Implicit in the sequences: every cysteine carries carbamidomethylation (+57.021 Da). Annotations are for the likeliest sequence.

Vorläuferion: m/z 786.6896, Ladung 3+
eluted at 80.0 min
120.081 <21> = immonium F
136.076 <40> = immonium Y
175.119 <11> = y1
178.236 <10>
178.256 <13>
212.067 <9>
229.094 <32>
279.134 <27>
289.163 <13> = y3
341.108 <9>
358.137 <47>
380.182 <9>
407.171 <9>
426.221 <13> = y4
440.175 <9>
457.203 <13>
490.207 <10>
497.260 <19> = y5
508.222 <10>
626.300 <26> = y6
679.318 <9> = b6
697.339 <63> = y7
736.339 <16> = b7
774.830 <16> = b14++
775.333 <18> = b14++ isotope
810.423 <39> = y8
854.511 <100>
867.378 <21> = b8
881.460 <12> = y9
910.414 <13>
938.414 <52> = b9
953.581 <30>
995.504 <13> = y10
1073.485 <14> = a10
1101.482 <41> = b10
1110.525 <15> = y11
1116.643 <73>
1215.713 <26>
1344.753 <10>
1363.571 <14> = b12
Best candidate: (-17.03)-QENRPAGMAYFDNALAEAHGGR
Reliability: 0.90
Modified residues: cyclisation to pyroglutamate on the N-terminus | Chemical formula: C100H148N32O33S | Calculated monoisotopic mass: 2357.0607 Da | Precursor mass error: -5.8 ppm | Share of listed intensity explained: 51% | Bonds covered: 15 of 21 | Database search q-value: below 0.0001 | Neutral mass: 2357.047 Da | Residues whose order the peaks leave open: Q1-A6
Apparently also in the isolation window: NNEVYVPEVLVAAR/2 at m/z 786.92, with b2 (229.094); b3 (358.137); b4 (457.203); y8 (854.511); y9 (953.581); y10 (1116.643); y11 (1215.713); y12 (1344.753)

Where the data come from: Source organism: Moorella thermoacetica ATCC 39073. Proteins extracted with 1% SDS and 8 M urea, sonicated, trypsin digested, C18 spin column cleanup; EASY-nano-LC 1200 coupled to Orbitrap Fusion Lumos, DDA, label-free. Sample conditions: strain: ATCC 39073. Cleaved with trypsin. Measured on Orbitrap Fusion Lumos (HCD).